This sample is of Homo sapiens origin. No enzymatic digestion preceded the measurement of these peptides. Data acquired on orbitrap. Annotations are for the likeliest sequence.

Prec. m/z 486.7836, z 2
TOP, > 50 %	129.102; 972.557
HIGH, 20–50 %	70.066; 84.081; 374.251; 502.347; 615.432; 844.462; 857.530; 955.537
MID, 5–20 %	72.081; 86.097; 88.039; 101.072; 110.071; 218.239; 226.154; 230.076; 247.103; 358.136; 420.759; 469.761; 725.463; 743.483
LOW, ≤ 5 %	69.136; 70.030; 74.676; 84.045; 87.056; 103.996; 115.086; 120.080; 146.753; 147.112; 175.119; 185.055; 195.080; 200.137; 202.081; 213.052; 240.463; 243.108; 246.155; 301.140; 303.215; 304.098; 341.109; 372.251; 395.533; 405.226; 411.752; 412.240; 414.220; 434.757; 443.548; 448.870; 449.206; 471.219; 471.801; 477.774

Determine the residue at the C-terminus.
Lysine, i.e. K.

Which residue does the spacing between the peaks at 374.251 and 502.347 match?
The interval measures 128.096 and matches lysine (K), residue mass 128.095.

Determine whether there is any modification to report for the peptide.
No reportable modification.

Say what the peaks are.
147.112,y1
303.215,y2
374.251,y3
502.347,y4
615.432,y5
743.483,y6
372.251,y6 2+
857.530,y7
230.076,b2
358.136,b3
471.219,b4
129.102,y1-H2O
420.759,y7-NH3 2+
213.052,b2-NH3
341.109,b3-NH3
88.039,a1
202.081,a2
477.774,prec-H2O 2+
972.557,prec
84.045,imm Q-NH3
84.081,imm K-NH3
86.097,imm L/I
87.056,imm N
101.072,imm Q

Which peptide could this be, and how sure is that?
- DNQIKARK (99%)

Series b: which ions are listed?
b2, b3 and b4.